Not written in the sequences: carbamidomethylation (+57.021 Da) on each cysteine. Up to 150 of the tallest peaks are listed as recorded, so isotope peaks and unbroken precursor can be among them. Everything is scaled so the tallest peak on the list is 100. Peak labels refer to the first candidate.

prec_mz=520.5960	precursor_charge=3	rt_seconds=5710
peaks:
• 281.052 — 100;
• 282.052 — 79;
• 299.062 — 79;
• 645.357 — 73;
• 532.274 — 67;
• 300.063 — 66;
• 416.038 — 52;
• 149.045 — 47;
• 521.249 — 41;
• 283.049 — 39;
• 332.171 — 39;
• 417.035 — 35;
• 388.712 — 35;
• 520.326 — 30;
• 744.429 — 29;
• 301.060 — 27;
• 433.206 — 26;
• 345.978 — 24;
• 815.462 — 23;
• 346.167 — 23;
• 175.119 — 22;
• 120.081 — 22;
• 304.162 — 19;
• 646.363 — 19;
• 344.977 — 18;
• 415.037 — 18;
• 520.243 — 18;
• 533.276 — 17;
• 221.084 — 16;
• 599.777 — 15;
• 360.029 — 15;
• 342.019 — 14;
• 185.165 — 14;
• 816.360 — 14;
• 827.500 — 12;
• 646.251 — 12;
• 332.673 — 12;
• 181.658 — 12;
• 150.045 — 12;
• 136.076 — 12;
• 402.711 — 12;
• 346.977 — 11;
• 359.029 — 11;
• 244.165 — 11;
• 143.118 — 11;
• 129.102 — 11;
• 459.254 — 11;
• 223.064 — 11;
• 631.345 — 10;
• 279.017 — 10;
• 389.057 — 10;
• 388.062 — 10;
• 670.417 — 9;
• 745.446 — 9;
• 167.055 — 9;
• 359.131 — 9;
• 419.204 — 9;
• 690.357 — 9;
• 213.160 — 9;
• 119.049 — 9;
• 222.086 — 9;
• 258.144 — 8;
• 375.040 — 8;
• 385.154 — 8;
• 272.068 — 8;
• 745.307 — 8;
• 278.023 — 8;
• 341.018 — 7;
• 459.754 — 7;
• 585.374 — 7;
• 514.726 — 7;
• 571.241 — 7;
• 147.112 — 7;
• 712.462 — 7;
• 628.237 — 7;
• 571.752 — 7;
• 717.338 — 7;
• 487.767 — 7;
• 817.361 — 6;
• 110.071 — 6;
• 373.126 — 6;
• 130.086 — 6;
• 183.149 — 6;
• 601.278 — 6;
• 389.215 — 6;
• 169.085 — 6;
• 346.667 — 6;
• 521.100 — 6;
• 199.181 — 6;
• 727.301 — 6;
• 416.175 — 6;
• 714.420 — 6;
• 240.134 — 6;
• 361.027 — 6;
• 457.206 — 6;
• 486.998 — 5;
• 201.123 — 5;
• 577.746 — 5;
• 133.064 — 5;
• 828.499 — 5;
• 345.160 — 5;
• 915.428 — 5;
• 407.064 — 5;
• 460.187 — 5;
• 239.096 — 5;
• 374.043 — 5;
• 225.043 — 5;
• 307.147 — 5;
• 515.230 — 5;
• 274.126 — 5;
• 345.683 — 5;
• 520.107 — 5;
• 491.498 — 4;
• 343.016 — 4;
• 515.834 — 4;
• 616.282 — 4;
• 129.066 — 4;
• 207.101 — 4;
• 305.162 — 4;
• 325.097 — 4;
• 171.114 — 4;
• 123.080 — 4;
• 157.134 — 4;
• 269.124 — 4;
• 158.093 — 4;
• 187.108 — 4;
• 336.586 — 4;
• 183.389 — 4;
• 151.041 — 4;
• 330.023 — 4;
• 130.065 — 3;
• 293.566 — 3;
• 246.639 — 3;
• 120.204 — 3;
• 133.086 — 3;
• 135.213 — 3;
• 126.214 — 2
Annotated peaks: y1 +R 175.119, y2 +E 304.162, y3 +E 433.206, y4 +V 532.274, y5 +L 645.357, y6 +V 744.429, y7 +A 815.462, b6 646.251, b8 +VA 816.360, b9 +V 915.428, y1-NH3 158.093, y3-NH3 416.175, b2-H2O 272.068, b3-H2O 385.154, b6-H2O 628.237, b7-H2O 727.301, internal CLA 345.160, internal CLAD 460.187, y2 M+1 305.162, y4 M+1 533.276, y5 M+1 646.363, b8 M+1 817.361
Peptide: ECLADGVAVLVEER [0.99]
PTMs: only the fixed ones
Molecular formula: C65H110N18O24S
Calculated mass: 1558.7661 Da
Error: +0.0 ppm
Backbone bonds with an ion: 8 of 13
Species: Mycobacterium tuberculosis
Neutral mass: 1558.766 Da
Order not shown by the fragments: E1-G6

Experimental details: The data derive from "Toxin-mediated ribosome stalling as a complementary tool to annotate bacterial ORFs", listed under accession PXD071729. Sample from Mycobacterium tuberculosis H37Rv. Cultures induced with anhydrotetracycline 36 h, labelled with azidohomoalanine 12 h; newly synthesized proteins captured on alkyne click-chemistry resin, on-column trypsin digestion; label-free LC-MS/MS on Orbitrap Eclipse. Digestion enzyme: trypsin. The peptides were measured on Orbitrap Eclipse.